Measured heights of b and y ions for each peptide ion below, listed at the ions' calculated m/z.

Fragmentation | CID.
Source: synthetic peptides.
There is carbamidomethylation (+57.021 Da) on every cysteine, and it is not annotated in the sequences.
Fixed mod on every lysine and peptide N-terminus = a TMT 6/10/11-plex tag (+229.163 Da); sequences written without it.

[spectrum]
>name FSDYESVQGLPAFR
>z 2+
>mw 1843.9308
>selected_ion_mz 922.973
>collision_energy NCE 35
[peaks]
322.187 <4.08> <y2>
377.239 <10.21> <b1>
393.224 <2.04> <y3>
444.259 <2.04> <y8++>
464.271 <8.16> <b2>
490.277 <28.56> <y4>
579.298 <95.90> <b3>
603.361 <8.16> <y5>
660.383 <22.45> <y6>
691.341 <6.12> <y12++>
734.857 <95.90> <y13++>
742.361 <18.37> <b4>
788.441 <12.24> <y7>
871.404 <34.69> <b5>
887.510 <14.28> <y8>
958.436 <18.37> <b6>
974.542 <40.82> <y9>
1057.504 <18.37> <b7>
1103.584 <12.24> <y10>
1185.562 <18.37> <b8>
1242.584 <18.37> <b9>
1266.648 <100.00> <y11>
1355.668 <40.82> <b10>
1381.675 <8.16> <y12>
1468.707 <22.45> <y13>
1523.758 <2.04> <b12>
1670.826 <6.12> <b13>

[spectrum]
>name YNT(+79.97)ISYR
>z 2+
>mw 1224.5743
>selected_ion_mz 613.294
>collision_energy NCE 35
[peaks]
175.119 <3.00> <y1>
338.182 <20.00> <y2>
393.234 <4.00> <b1>
425.214 <52.00> <y3>
507.276 <5.00> <b2>
538.298 <100.00> <y4>
688.290 <5.00> <b3>
801.375 <5.00> <b4>
833.355 <2.00> <y6>
888.407 <6.00> <b5>
1051.470 <4.00> <b6>

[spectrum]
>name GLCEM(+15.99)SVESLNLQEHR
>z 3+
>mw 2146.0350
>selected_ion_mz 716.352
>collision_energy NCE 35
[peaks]
312.178 <25.00> <y2>
398.707 <10.00> <y6++>
400.276 <20.00> <b2>
441.220 <20.00> <y3>
455.249 <5.00> <y7++>
498.765 <20.00> <y8++>
560.306 <25.00> <b3>
563.286 <15.00> <y9++>
569.279 <30.00> <y4>
612.820 <10.00> <y10++>
656.336 <20.00> <y11++>
682.363 <35.01> <y5>
689.349 <100.00> <b4>
729.854 <10.00> <y12++>
796.406 <70.02> <y6>
836.384 <25.00> <b5>
909.490 <25.00> <y7>
923.416 <35.01> <b6>
986.969 <25.00> <b15++>
996.522 <79.98> <y8>
1022.485 <30.00> <b7>
1125.565 <50.00> <y9>
1151.527 <25.00> <b8>
1224.633 <5.00> <y10>
1238.559 <10.00> <b9>
1351.644 <5.00> <b10>

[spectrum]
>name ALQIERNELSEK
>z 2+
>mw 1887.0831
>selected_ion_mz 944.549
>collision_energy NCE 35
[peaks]
301.207 <12.00> <b1>
376.276 <54.98> <y1>
414.291 <16.00> <b2>
505.318 <18.99> <y2>
527.814 <4.00> <b7++>
542.350 <33.01> <b3>
552.814 <18.01> <y7++>
592.350 <37.99> <y3>
617.335 <3.00> <y8++>
655.434 <24.00> <b4>
673.878 <3.00> <y9++>
692.393 <6.00> <b10++>
705.434 <75.00> <y4>
737.907 <15.00> <y10++>
756.915 <26.00> <b11++>
784.477 <64.99> <b5>
794.449 <17.00> <y11++>
834.477 <17.00> <y5>
948.520 <10.00> <y6>
1054.621 <15.00> <b7>
1104.621 <70.02> <y7>
1183.663 <73.00> <b8>
1233.664 <15.00> <y8>
1296.747 <37.99> <b9>
1346.748 <13.00> <y9>
1383.779 <23.00> <b10>
1474.806 <10.00> <y10>
1512.822 <100.00> <b11>
1587.890 <13.00> <y11>

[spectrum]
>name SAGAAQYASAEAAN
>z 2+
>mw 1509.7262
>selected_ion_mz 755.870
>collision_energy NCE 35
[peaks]
275.135 <5.56> <y3>
404.178 <11.11> <y4>
475.215 <27.76> <y5>
516.298 <11.11> <b4>
562.247 <22.22> <y6>
587.335 <16.66> <b5>
633.284 <16.66> <y7>
715.394 <44.44> <b6>
796.347 <16.66> <y8>
878.457 <44.44> <b7>
924.406 <5.56> <y9>
949.494 <100.00> <b8>
995.443 <5.56> <y10>
1036.526 <38.88> <b9>
1107.563 <44.44> <b10>
1236.606 <38.88> <b11>
1307.643 <11.11> <b12>

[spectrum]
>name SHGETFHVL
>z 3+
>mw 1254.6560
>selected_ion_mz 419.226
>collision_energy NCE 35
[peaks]
227.634 <6.00> <b2++>
231.170 <5.00> <y2>
256.145 <2.00> <b3++>
320.666 <7.00> <b4++>
371.190 <3.00> <b5++>
401.708 <1.00> <y7++>
444.724 <3.00> <b6++>
454.261 <4.00> <b2>
513.254 <100.00> <b7++>
515.298 <2.00> <y4>
562.788 <7.00> <b8++>
616.345 <4.00> <y5>
802.409 <2.00> <y7>
888.441 <5.00> <b6>

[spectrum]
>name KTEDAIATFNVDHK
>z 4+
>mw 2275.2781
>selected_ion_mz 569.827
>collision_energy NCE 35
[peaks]
257.171 <26.00> <y2++>
294.218 <2.00> <b1++>
314.684 <14.00> <y3++>
330.185 <2.00> <y6+++>
344.742 <3.00> <b2++>
364.219 <9.00> <y4++>
376.276 <47.00> <y1>
387.547 <1.00> <y8+++>
409.263 <9.00> <b3++>
421.240 <9.00> <y5++>
425.242 <1.00> <y9+++>
466.776 <56.98> <b4++>
487.263 <1.00> <y11+++>
494.774 <4.00> <y6++>
502.295 <23.00> <b5++>
513.335 <52.98> <y2>
530.277 <2.00> <y12+++>
545.298 <14.00> <y7++>
558.837 <30.00> <b6++>
580.817 <4.00> <y8++>
587.428 <2.00> <b1>
594.355 <48.00> <b7++>
628.362 <41.99> <y3>
634.344 <29.00> <b13+++>
637.359 <5.00> <y9++>
644.879 <62.01> <b8++>
672.877 <21.00> <y10++>
688.476 <2.00> <b2>
718.414 <24.00> <b9++>
727.430 <11.00> <y4>
730.391 <6.00> <y11++>
775.435 <100.00> <b10++>
794.912 <1.00> <y12++>
817.518 <1.00> <b3>
824.969 <13.00> <b11++>
841.473 <3.00> <y5>
845.436 <1.00> <y13++>
882.483 <54.98> <b12++>
932.545 <2.00> <b4>
988.541 <1.00> <y6>
1003.582 <1.00> <b5>
1116.667 <3.00> <b6>
1187.704 <1.00> <b7>

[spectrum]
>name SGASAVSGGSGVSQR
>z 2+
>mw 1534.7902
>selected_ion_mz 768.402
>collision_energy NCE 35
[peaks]
303.178 <4.00> <y2>
317.202 <17.00> <b1>
374.224 <21.00> <b2>
390.210 <10.00> <y3>
417.707 <21.00> <y9++>
445.261 <37.01> <b3>
489.278 <3.00> <y4>
532.293 <41.99> <b4>
546.299 <10.00> <y5>
603.330 <83.01> <b5>
610.305 <2.00> <y14++>
633.331 <7.00> <y6>
690.353 <18.99> <y7>
702.398 <100.00> <b6>
747.374 <74.02> <y8>

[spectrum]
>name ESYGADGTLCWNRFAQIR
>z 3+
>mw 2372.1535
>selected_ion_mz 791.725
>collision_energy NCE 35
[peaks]
359.213 <3.00> <b1>
446.245 <3.00> <b2>
487.299 <3.00> <y4>
545.799 <1.00> <y8++>
609.308 <4.00> <b3>
625.814 <3.00> <y9++>
634.367 <6.00> <y5>
666.330 <3.00> <b4>
682.356 <2.00> <y10++>
732.880 <1.00> <y11++>
737.367 <5.00> <b5>
761.391 <100.00> <y12++>
818.904 <3.00> <y13++>
852.394 <35.01> <b6>
854.423 <1.00> <y14++>
870.404 <5.00> <b13++>
882.934 <4.00> <y15++>
909.415 <3.00> <b7>
943.938 <4.00> <b14++>
964.465 <5.00> <y16++>
979.457 <8.00> <b15++>
1007.981 <15.00> <y17++>
1010.463 <5.00> <b8>
1043.486 <23.00> <b16++>
1090.590 <2.00> <y8>
1100.028 <14.00> <b17++>
1123.547 <5.00> <b9>
1283.578 <2.00> <b10>